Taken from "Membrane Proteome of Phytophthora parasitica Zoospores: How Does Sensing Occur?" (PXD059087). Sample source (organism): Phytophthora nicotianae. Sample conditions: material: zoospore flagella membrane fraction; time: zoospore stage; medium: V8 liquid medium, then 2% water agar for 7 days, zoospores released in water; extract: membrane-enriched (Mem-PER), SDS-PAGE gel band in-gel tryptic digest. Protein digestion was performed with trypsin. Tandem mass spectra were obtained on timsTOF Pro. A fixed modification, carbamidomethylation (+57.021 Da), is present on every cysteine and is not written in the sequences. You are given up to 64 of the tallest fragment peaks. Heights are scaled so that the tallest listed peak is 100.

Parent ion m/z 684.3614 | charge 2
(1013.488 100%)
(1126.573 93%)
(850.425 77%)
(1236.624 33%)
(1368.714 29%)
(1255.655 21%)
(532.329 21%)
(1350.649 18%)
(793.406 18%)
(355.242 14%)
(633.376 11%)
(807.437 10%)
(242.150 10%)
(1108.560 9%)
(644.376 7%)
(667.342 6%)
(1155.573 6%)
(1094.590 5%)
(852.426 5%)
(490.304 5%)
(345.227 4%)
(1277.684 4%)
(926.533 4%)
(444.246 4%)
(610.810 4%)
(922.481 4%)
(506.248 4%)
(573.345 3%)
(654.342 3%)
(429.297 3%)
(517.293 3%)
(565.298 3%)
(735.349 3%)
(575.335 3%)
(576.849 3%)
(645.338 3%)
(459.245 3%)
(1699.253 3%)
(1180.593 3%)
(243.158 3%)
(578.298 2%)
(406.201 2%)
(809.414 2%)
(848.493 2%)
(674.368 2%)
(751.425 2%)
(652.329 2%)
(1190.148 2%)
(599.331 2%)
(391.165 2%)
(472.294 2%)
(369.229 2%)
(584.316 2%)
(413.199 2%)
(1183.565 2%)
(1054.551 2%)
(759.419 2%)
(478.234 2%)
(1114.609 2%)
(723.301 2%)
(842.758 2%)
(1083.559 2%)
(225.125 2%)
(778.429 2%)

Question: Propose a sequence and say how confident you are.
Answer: {"IQIYGCTPIFR": "near certain, 99%"}

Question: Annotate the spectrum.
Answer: 225.125 -> b2-NH3; 242.150 -> b2; 532.329 -> y4; 633.376 -> y5; 735.349 -> b6; 793.406 -> y6; 850.425 -> y7; 1013.488 -> y8; 1108.560 -> y9-H2O; 1126.573 -> y9; 1236.624 -> y10-H2O

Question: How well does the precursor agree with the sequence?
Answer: Using the theoretical m/z of 684.3606, one obtains an error of +1.1 ppm.

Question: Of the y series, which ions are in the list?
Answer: y4, y5, y6, y7, y8 and y9.